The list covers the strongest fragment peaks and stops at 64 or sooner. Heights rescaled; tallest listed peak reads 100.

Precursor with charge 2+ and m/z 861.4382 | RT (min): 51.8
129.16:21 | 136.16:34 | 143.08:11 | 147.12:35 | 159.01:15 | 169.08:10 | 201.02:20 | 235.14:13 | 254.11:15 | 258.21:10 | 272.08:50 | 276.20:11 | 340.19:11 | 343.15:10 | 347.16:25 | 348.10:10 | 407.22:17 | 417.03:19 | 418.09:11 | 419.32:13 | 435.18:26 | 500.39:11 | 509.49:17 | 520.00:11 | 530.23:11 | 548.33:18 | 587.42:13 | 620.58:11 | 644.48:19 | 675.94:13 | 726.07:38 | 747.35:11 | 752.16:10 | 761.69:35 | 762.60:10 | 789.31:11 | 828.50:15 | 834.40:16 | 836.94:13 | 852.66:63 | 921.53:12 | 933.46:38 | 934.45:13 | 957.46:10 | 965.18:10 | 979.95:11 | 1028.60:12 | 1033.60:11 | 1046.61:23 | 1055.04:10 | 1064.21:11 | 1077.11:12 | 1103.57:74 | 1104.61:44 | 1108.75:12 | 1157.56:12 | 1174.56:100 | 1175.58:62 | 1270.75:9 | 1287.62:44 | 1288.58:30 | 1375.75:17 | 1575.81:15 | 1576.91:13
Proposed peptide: EAAYLAGLVSREDAEK
Match probability: 0.99
Error: -0.8 ppm; Share of listed intensity explained: 73%; Bond coverage: 12 of 15; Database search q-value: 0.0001; Source protein: Heat shock 70 kDa protein 12B (Hspa12b, Q9CZJ2); Species: Mus musculus; Observed mass: 1720.862 Da; Residues the ladder does not order: E1-A2, R11-D13
Peak labels: y1-H2O at 129.16, imm Y at 136.16, y1 at 147.12, b2 at 201.02, b3-H2O at 254.11, y2-H2O at 258.21, b3 at 272.08, y2 at 276.20, y3 at 347.16, a4 at 407.22, b4 at 435.18, b5-H2O at 530.23, b5 at 548.33, y12 2+ at 644.48, y13 2+ at 726.07, y6 at 747.35, y14 2+ at 761.69, b8 at 789.31, y7 at 834.40, parent-H2O 2+ at 852.66, y8 at 933.46, y8 M+1 at 934.45, b10-H2O at 957.46, y9 at 1046.61, y10 at 1103.57, y10 M+1 at 1104.61, y11-NH3 at 1157.56, y11 at 1174.56, y11 M+1 at 1175.58, y12 at 1287.62, y12 M+1 at 1288.58, b13 at 1375.75, b15 at 1575.81, b15 M+1 at 1576.91

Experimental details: Sample origin: Mus musculus. Recorded for this sample: strain: Swiss; material: brain synaptic membrane fraction; time: postnatal day 15. Digestion was done with trypsin. MS/MS on Orbitrap Fusion, fragmentation by HCD. The fragment scans are low resolution (about ±0.5 m/z).